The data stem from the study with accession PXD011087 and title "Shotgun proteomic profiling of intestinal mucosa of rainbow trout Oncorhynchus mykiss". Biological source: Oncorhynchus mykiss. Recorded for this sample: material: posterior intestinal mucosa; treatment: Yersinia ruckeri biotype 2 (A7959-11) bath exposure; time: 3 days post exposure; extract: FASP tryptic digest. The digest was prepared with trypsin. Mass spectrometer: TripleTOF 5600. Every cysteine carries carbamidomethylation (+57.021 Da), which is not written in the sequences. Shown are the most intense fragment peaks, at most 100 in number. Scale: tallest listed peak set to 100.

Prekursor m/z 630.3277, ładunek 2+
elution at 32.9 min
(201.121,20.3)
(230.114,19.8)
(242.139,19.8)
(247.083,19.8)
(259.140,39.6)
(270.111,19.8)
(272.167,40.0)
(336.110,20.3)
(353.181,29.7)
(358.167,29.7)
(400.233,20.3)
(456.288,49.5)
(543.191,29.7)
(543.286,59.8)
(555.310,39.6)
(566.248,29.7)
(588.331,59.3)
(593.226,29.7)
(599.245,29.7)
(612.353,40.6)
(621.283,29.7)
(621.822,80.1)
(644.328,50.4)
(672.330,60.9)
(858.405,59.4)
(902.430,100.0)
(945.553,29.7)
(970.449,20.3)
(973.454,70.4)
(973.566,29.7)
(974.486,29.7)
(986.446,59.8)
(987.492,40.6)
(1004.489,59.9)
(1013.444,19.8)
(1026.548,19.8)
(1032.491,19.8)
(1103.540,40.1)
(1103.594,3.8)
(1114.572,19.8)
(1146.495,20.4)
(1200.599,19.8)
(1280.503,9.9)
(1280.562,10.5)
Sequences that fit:
1) RVTGEEWQVR, 99%
Formula: C54H86N18O17; Mass error: -0.8 ppm; Matched intensity: 27%; Backbone bonds with an ion: 5 of 9; Neutral mass: 1258.641 Da; Order not shown by the fragments: T3-E5, Q8-R10
Annotated peaks:
b5: 543.286
y4: 588.331
p-NH3^2: 621.822
b6: 672.330
b7: 858.405
y8: 1004.489
y9: 1103.540